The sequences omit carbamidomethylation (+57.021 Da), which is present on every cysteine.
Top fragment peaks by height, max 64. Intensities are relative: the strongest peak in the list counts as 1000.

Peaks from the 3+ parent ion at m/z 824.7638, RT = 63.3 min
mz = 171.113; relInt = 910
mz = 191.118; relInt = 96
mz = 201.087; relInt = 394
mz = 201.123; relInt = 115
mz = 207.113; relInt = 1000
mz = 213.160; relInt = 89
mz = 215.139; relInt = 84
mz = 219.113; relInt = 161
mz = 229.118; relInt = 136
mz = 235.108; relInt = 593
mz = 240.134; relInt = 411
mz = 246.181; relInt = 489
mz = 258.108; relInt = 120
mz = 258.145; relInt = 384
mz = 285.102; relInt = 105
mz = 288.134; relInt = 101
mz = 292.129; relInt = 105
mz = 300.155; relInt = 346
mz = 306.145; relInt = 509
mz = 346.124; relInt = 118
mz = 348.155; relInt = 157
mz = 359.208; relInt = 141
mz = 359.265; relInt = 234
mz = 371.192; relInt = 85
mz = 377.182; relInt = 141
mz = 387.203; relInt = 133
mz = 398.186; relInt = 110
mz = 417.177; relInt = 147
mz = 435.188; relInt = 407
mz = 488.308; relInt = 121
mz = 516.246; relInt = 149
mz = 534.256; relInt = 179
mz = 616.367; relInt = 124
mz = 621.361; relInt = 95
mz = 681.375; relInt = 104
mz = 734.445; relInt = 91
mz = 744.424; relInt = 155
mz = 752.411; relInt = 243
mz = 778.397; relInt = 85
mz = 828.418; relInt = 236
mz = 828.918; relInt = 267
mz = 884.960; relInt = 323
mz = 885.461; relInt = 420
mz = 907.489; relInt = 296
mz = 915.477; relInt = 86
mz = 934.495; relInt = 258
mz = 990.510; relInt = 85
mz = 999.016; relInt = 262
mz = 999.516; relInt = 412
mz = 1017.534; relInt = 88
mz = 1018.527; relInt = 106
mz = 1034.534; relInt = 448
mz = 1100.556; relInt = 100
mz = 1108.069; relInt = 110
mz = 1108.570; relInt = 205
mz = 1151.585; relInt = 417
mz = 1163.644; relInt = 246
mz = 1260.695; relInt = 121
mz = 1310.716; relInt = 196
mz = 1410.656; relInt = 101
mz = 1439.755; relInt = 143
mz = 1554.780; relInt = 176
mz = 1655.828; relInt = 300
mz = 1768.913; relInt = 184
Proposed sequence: AVSFAEVLTDEFKQYQQQ(deam)IVK
Reliability: 95%
Modifications: deamidation on Q18
Intensity explained: 86%
Backbone bonds with an ion: 17 of 20
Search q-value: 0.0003
Protein: Serine hydroxymethyltransferase (glyA, A3DEB1)
Residues: 270-290
Organism: Acetivibrio thermocellus
Order not shown by the fragments: A1-V2, K13-Q14, V20-K21
Fragment ions:
- b2, 171.113
- internal FA-CO, 191.118
- internal AE, 201.087
- internal EV-CO, 201.123
- internal SF-CO, 207.113
- internal VL, 213.160
- internal LT, 215.139
- internal FA, 219.113
- internal EV, 229.118
- internal SF, 235.108
- b3-H2O, 240.134
- y2, 246.181
- internal QQ(deam), 258.108
- b3, 258.145
- internal SFA-H2O, 288.134
- internal QY, 292.129
- internal AEV, 300.155
- internal SFA, 306.145
- internal TDE, 346.124
- internal FAE, 348.155
- y3, 359.265
- internal QQ(deam)I, 371.192
- b4-H2O, 387.203
- internal SFAE, 435.188
- y4, 488.308
- y5, 616.367
- y6, 744.424
- y13++, 828.418
- y13++ M+1, 828.918
- y14++, 884.960
- y14++ M+1, 885.461
- y7, 907.489
- y15++, 934.495
- y16-NH3++, 990.510
- y16++, 999.016
- y16++ M+1, 999.516
- y8-NH3, 1018.527
- y17++, 1034.534
- y18++, 1108.069
- y18++ M+1, 1108.570
- y19++, 1151.585
- y9, 1163.644
- y10, 1310.716
- y11, 1439.755
- y12, 1554.780
- y13, 1655.828
- y14, 1768.913

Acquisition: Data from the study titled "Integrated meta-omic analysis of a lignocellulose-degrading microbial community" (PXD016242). Conditions of this sample: organism: SEM1b microbial consortium (Ruminiclostridium thermocellum, Coprothermobacter proteolyticus, Methanothermobacter thermautotrophicus and others); material: cells from culture; medium: spruce cellulose medium; time: 23 h. Cleaved with trypsin. Fragment spectra were generated by HCD and measured on Q Exactive.